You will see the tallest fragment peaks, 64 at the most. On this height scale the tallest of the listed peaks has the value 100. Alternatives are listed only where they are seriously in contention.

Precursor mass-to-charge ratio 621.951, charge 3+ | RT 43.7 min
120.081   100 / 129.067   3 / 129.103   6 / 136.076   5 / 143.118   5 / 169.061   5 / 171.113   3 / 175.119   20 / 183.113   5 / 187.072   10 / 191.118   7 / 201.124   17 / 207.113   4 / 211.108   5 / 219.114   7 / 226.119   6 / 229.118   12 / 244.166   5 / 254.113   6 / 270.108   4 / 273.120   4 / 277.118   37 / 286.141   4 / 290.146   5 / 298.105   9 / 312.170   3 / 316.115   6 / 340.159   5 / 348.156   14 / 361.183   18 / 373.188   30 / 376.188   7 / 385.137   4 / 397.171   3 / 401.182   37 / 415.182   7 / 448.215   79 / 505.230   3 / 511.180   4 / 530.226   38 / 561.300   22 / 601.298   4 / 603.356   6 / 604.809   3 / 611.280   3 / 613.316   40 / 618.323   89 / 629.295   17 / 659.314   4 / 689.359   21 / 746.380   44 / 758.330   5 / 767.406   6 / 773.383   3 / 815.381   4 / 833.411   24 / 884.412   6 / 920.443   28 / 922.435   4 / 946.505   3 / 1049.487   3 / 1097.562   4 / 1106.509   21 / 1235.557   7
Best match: [Gln->pyro-Glu]-QAAFEVEGESSGAGLSADR (confidence 0.99)
Mods: cyclisation to pyroglutamate on the N-terminus
Chemical formula: C77H118N22O32
Theoretical neutral mass: 1862.8282 Da
Share of listed intensity explained: 86%
Backbone bonds with an ion: 16 of 18
Protein match: Engulfment and cell motility protein 3 (ELMO3, Q96BJ8)
Species: Homo sapiens
Observed mass: 1862.831 Da
Labelled peaks:
120.08,Imm-F
129.07,GA internal
143.12,GL-28 internal
169.06,EG-18 internal
171.11,GL internal
175.12,y1
183.11,LS-18 internal
187.07,EG internal
191.12,AF-28 internal
201.12,LS internal
211.11,EV-18 internal
219.11,AF internal
226.12,a3
229.12,EV internal
254.11,b3
273.12,y2-17
277.12,FE internal
286.14,VEG internal
290.15,y2
298.11,EGE-18 internal
316.12,EGE internal
348.16,AFE internal
361.18,y3
373.19,a4
376.19,FEV internal
401.18,b4
415.18,EVEG internal
448.22,y4
505.23,FEVE internal
530.23,b5
561.30,y5
601.30,y6-17
611.28,b6-18
618.32,y6
629.30,b6
689.36,y7
746.38,y8
758.33,b7
833.41,y9
920.44,y10
1049.49,y11
1106.51,y12
1235.56,y13

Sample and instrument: Taxon: Homo sapiens. The protein sample was treated with trypsin for digestion. Fragmentation by HCD.